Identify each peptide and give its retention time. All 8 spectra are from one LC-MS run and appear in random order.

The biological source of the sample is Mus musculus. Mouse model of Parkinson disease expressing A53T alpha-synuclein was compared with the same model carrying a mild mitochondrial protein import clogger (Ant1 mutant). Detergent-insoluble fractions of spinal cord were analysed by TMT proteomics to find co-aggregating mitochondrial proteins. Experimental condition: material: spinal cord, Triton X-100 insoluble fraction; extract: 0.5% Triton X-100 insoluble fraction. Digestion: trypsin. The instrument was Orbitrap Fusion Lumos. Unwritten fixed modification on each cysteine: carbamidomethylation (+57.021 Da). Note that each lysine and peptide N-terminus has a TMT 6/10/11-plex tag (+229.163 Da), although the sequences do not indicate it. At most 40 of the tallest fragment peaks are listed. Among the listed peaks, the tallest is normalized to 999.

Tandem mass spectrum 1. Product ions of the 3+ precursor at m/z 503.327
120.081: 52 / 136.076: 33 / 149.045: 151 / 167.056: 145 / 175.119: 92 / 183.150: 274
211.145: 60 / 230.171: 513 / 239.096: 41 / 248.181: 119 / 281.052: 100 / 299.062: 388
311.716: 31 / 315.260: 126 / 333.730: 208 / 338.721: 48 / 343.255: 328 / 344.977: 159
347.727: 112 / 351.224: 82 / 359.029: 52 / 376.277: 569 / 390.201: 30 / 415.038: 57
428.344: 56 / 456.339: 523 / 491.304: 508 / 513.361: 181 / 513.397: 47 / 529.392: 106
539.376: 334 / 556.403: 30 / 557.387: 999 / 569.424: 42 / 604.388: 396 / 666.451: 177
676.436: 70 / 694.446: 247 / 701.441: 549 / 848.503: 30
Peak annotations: y1 376.277, y2 491.304, y3 604.388, y4 701.441, y4^2+ 351.224, b1 343.255, b2 456.339, b3 557.387, b4 694.446, b4^2+ 347.727, b3-18 539.376, b4-18 676.436, b4-18^2+ 338.721, a1 315.260, a2 428.344, a3 529.392, a4 666.451, int LP-28 183.150, int LP 211.145, intact tag 230.171
Proposed peptide: LLTHLPLDK (prob. 99%)
Elution time: 89.2 minutes

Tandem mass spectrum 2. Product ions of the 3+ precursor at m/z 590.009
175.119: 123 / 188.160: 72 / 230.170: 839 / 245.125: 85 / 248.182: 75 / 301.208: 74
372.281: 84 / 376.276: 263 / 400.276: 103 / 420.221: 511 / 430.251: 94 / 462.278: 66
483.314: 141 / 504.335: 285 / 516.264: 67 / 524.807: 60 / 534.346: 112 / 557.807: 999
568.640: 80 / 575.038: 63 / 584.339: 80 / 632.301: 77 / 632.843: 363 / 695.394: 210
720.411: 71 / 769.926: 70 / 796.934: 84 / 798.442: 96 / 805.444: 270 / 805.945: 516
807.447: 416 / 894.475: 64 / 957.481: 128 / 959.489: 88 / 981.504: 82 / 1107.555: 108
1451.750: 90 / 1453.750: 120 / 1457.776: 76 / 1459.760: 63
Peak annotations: y1 376.276, y2 504.335, y4 720.411, y5 807.447, y6 894.475, y7 981.504, b1 301.208, b2 430.251, b6^2+ 524.807, b8^2+ 632.843, intact tag 230.170
Proposed peptide: AEKSSSTDQK (prob. 99%)
Elution time: 28.6 minutes

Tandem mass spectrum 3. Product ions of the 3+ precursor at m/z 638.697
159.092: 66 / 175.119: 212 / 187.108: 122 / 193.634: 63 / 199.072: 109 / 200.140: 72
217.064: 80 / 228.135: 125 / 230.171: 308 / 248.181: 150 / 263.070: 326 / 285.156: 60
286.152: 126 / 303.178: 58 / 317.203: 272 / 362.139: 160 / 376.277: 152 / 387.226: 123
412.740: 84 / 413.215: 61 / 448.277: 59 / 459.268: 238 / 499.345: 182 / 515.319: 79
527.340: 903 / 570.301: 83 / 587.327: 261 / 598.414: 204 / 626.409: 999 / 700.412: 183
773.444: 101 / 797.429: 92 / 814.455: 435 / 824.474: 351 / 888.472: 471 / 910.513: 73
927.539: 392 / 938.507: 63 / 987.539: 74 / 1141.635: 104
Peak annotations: y1 175.119, y2 303.178, y4 459.268, y5 587.327, y6 700.412, y7 814.455, y8 927.539, y10 1141.635, b1 317.203, b3 527.340, b4 626.409, b5 773.444, b6 888.472, b7 987.539, y2-17 286.152, y5-17 570.301, y7-17 797.429, y8-17 910.513, b6-64 824.474, a3 499.345, a4 598.414, int LN-28 200.140, int LN 228.135, int M[+15.9949]D 263.070, int QGV 285.156, int VM[+15.9949]D 362.139, int NIQG 413.215, intact tag 230.171
Proposed peptide: SPLVM[+15.9949]DVLNIQGVQR (prob. 99%)
Elution time: 98.5 minutes

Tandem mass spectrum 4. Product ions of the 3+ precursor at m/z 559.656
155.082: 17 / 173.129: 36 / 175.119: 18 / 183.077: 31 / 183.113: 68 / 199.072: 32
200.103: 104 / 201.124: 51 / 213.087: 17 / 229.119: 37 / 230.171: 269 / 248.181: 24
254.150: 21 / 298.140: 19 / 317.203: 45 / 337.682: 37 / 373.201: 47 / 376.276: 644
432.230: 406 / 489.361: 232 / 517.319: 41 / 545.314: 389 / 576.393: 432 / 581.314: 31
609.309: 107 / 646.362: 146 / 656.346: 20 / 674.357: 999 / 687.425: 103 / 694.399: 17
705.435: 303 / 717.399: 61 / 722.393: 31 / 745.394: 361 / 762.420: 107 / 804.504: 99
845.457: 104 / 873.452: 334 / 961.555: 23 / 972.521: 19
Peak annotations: y1 376.276, y2 489.361, y3 576.393, y4 705.435, y5 804.504, b1 317.203, b2 432.230, b3 545.314, b4 674.357, b5 745.394, b6 873.452, b7 972.521, y4-18 687.425, b4-18 656.346, a3 517.319, a4 646.362, a5 717.399, a6 845.457, int SL-28 173.129, int SL-18 183.113, int AQ 200.103, int SL 201.124, int DL 229.119, intact tag 230.171
Proposed peptide: SDLEAQVESLK (prob. 99%)
Elution time: 92.7 minutes

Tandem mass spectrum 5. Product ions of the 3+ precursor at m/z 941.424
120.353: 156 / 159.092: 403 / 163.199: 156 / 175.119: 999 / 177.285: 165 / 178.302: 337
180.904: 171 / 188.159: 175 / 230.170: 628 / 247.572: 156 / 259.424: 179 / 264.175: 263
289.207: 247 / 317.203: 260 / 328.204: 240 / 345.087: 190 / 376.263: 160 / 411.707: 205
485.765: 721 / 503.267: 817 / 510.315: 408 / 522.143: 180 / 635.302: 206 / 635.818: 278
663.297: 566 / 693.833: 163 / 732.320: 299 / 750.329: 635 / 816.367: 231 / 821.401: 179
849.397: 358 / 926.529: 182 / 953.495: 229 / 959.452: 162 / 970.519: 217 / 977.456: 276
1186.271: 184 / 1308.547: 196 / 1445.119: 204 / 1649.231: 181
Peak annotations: y1 175.119, y4^2+ 264.175, y5^2+ 328.204, y7 970.519, y7^2+ 485.765, y10^2+ 635.818, b1 317.203, b3 503.267, b4 663.297, b5 750.329, b6 849.397, b7 977.456, b10 1308.547, y4-17 510.315, y7-17 953.495, b5-18 732.320, b7-18 959.452, a1 289.207, a4 635.302, a6 821.401, imm(W) 159.092, intact tag 230.170
Proposed peptide: SADCSVQTDDEDNADWEQPVRR (prob. 99%)
Elution time: 67.7 minutes

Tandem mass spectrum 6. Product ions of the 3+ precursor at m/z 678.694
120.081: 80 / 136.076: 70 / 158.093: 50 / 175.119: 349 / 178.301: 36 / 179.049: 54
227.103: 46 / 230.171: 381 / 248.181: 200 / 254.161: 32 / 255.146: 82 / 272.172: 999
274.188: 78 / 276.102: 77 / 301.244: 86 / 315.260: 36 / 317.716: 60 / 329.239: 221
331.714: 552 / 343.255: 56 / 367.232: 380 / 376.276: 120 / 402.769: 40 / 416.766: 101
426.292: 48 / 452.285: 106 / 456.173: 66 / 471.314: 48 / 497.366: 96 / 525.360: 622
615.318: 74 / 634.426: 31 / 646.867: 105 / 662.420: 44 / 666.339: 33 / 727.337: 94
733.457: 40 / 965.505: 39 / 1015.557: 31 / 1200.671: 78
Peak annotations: y1 175.119, y2 272.172, y6 727.337, b1 329.239, b2 426.292, b3 525.360, b4 662.420, b4^2+ 331.714, b5 733.457, b5^2+ 367.232, b6^2+ 416.766, b7^2+ 452.285, y1-17 158.093, y2-18 254.161, y2-17 255.146, a1 301.244, a3 497.366, a4 634.426, int EP 227.103, int PEND 456.173, imm(F) 120.081, intact tag 230.171
Proposed peptide: VPVHAVAFQEPENDPR (prob. 99%)
Elution time: 78.1 minutes

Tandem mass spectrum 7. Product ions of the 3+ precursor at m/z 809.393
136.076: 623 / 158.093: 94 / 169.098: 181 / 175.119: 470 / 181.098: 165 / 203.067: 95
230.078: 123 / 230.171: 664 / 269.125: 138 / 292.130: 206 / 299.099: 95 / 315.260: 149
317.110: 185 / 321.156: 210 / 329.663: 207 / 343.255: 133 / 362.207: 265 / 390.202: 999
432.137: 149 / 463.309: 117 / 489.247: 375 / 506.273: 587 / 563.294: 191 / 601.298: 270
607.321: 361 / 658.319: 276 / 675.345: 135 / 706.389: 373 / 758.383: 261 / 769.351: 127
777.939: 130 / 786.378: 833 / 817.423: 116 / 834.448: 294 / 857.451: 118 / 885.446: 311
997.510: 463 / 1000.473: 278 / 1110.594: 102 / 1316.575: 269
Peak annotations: y1 175.119, y4 506.273, y5 607.321, y6 706.389, y7 834.448, y8 997.510, y9 1110.594, b1 390.202, b3 601.298, b4 658.319, b5 786.378, b6 885.446, b7 1000.473, b10 1316.575, y1-17 158.093, y2-17 321.156, y4-17 489.247, y7-17 817.423, b5-17 769.351, a1 362.207, a5 758.383, a6 857.451, int PA 169.098, int DS 203.067, int ND 230.078, int PNG 269.125, int YQ 292.130, int DSN-18 299.099, int DSN 317.110, int DSND 432.137, imm(Y) 136.076, intact tag 230.171
Proposed peptide: CPNGQVDSNDIYQVTPAYR (prob. 99%)
Elution time: 82.1 minutes

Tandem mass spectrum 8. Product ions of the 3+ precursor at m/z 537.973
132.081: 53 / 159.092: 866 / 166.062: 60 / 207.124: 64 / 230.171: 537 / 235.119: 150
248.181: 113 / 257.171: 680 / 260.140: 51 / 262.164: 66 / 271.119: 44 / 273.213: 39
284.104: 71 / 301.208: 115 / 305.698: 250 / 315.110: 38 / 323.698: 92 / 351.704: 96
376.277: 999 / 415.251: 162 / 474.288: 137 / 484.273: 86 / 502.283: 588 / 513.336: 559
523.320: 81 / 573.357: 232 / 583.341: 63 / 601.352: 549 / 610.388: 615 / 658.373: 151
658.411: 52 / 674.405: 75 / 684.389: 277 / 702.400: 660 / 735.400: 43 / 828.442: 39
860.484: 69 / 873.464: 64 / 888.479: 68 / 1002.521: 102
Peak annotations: y1 376.277, y2 513.336, y2^2+ 257.171, y3 610.388, y3^2+ 305.698, b1 301.208, b2 415.251, b3 502.283, b4 601.352, b5 702.400, b6 888.479, b7 1002.521, b3-18 484.273, b4-18 583.341, b5-18 684.389, a1 273.213, a3 474.288, a4 573.357, a5 674.405, a6 860.484, int PH-28 207.124, int PH 235.119, imm(W) 159.092, intact tag 230.171
Proposed peptide: ANSVTWNPHK (prob. 99%)
Elution time: 52.6 minutes